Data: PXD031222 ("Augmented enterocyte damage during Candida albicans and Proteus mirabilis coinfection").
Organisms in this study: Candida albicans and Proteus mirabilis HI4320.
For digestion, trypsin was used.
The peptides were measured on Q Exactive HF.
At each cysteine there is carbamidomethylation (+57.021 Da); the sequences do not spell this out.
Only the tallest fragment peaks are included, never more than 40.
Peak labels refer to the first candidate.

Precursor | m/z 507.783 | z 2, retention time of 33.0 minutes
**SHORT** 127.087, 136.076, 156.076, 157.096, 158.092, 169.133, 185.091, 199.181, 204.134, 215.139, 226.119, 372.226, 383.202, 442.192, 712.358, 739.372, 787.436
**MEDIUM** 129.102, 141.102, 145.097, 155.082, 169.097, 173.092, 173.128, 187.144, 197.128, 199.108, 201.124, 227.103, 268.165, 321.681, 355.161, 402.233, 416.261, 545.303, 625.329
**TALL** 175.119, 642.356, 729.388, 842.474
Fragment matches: 175.119 y1 +R | 416.261 y3 +QL | 545.303 y4 +E | 642.356 y5 +P | 321.681 y5²⁺ | 729.388 y6 +S | 842.474 y7 +L | 173.092 b2 +AT | 158.092 y1-NH3 | 625.329 y5-NH3 | 712.358 y6-NH3 | 155.082 b2-H2O | 268.165 b3-H2O | 145.097 a2 | 157.096 int SP-CO | 173.128 int LS-CO | 185.091 int SP | 187.144 int TL-CO | 197.128 int TL-H2O | 199.108 int PE-CO | 201.124 int LS | 215.139 int TL | 227.103 int PE | 355.161 int PEQ | 442.192 int SPEQ
Proposed sequence: ATLSPEQLR (confident)
Explained intensity: 82% | Backbone bonds with an ion: 6 of 8 | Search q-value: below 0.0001 | Source protein: Cell division protein FtsN (ftsN, B4F173) | Species: Proteus mirabilis | Measured neutral mass: 1013.551 Da